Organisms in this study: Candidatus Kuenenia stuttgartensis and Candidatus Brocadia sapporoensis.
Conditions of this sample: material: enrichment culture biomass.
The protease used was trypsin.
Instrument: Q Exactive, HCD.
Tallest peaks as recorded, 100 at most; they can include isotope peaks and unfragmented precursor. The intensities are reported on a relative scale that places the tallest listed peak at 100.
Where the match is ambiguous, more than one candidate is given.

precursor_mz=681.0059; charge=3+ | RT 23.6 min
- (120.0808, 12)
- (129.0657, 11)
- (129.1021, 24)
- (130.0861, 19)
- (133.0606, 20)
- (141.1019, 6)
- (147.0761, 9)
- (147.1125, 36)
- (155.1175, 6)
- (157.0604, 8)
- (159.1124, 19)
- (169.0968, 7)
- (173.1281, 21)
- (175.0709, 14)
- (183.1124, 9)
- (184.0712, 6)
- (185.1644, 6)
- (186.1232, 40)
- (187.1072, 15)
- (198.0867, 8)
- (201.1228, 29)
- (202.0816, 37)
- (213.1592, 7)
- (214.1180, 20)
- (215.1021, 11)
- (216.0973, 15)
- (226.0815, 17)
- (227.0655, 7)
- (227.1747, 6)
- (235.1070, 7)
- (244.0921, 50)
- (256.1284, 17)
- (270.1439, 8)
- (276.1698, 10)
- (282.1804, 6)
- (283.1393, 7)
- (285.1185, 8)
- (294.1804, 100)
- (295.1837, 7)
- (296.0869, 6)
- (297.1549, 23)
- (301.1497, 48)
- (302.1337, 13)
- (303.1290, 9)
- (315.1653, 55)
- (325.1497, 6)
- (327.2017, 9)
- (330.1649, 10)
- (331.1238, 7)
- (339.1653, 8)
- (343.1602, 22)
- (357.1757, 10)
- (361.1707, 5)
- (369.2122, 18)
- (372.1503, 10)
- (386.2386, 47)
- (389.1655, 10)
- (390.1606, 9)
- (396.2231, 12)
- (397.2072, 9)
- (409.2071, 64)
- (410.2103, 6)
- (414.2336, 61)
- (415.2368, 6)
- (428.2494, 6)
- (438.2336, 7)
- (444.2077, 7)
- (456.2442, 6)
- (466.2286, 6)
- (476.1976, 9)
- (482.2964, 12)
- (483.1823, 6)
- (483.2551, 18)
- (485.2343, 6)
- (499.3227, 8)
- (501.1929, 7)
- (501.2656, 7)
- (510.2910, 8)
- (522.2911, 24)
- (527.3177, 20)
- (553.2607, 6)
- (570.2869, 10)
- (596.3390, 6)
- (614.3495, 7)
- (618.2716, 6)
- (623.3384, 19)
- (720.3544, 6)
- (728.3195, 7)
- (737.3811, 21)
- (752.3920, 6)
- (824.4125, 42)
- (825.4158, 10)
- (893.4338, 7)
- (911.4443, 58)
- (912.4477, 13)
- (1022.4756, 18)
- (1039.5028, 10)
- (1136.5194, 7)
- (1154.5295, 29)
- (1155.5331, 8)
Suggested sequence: LSNVLSSSVDQSSNTIDFK (confidence 0.99)
Modified residues: none
Chemical formula: C86H141N23O34
Intensity explained: 82%
Backbone bonds with an ion: 15 of 18
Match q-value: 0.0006
Observed mass: 2039.996 Da
Order not shown by the fragments: L1-S2, S7-V9
What each peak is:
- 120.0808: immonium F
- 129.1021: y_1-H2O
- 130.0861: y_1-NH3
- 147.0761: int SS-CO
- 147.1125: y_1
- 157.0604: int SS-H2O
- 159.1124: int SV-CO
- 169.0968: int SV-H2O
- 173.1281: a_2
- 175.0709: int SS
- 183.1124: b_2-H2O
- 184.0712: int SN-H2O
- 185.1644: int VL-CO
- 186.1232: int NV-CO
- 187.1072: int SV
- 198.0867: int QS-H2O
- 201.1228: b_2
- 202.0816: int SN
- 213.1592: int VL
- 214.1180: int NV
- 215.1021: int VD
- 216.0973: int QS
- 244.0921: int DQ
- 276.1698: y_2-H2O
- 283.1393: int SNV-H2O
- 285.1185: int QSS-H2O
- 294.1804: y_2
- 295.1837: y_2 isotope
- 297.1549: b_3-H2O
- 301.1497: int SNV
- 302.1337: int SVD
- 303.1290: int QSS
- 315.1653: b_3
- 327.2017: int NVL
- 330.1649: int TID
- 331.1238: int DQS
- 343.1602: int VDQ
- 361.1707: int SSSV
- 386.2386: a_4
- 389.1655: int SSVD
- 390.1606: int SSNT
- 396.2231: b_4-H2O
- 397.2072: b_4-NH3
- 409.2071: y_3
- 410.2103: y_3 isotope
- 414.2336: b_4
- 415.2368: b_4 isotope
- 444.2077: int NTID
- 499.3227: a_5
- 510.2910: b_5-NH3
- 522.2911: y_4
- 527.3177: b_5
- 596.3390: b_6-H2O
- 614.3495: b_6
- 623.3384: y_5
- 720.3544: y_6-NH3
- 737.3811: y_6
- 824.4125: y_7
- 825.4158: y_7 isotope
- 893.4338: y_8-H2O
- 911.4443: y_8
- 912.4477: y_8 isotope
- 1022.4756: y_9-NH3
- 1039.5028: y_9
- 1136.5194: y_10-H2O
- 1154.5295: y_10
- 1155.5331: y_10 isotope